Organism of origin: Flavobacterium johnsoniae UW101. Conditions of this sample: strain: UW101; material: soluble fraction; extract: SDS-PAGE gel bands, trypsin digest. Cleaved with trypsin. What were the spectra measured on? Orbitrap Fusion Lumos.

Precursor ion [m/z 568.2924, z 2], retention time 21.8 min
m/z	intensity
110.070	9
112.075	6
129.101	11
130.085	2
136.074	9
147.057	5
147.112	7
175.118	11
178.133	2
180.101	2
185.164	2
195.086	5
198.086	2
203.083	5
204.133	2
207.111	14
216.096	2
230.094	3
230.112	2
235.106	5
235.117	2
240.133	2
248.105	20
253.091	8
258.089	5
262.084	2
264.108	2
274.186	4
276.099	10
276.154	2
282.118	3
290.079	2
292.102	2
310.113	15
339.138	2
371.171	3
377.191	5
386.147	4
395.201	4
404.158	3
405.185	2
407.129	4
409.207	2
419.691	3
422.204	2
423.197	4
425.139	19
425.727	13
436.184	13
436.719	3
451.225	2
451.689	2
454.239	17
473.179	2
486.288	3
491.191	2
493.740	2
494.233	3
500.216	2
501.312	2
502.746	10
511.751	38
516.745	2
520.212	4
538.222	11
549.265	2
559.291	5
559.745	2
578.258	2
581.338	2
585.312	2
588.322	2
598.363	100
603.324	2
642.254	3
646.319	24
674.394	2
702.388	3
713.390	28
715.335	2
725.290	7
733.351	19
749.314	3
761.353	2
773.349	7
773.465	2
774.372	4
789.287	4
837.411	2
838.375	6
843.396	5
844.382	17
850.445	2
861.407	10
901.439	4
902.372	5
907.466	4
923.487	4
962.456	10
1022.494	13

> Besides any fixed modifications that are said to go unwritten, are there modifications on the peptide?
Yes, this peptide carries deamidation on N2.

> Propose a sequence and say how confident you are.
IN[+0.9840]GHDPQVVR - near certain

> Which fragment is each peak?
110.070 [immonium H], 175.118 [y1], 195.086 [internal GH], 253.091 [internal HD], 274.186 [y2], 310.113 [internal N[+0.9840]GH], 395.201 [a4], 405.185 [b4-H2O], 423.197 [b4], 425.139 [internal N[+0.9840]GHD], 425.727 [y7^2+], 454.239 [y8^2+], 501.312 [y4], 502.746 [y9-H2O^2+], 511.751 [y9^2+], 520.212 [b5-H2O], 538.222 [b5], 559.291 [prec-H2O^2+], 581.338 [y5-NH3], 598.363 [y5], 713.390 [y6], 844.382 [b8-H2O], 850.445 [y7], 907.466 [y8], 1022.494 [y9]

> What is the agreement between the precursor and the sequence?
Theoretical m/z = 568.2964, thus error = -7.0 ppm.

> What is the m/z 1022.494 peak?
The ion observed at m/z 1022.494 is y9. It represents the last 9 residues (NGHDPQVVR), charge 1+.

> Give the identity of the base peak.
m/z 598.363 is labelled y5, which refers to the last 5 residues (PQVVR), charge 1+.

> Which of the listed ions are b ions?
b4 and b5.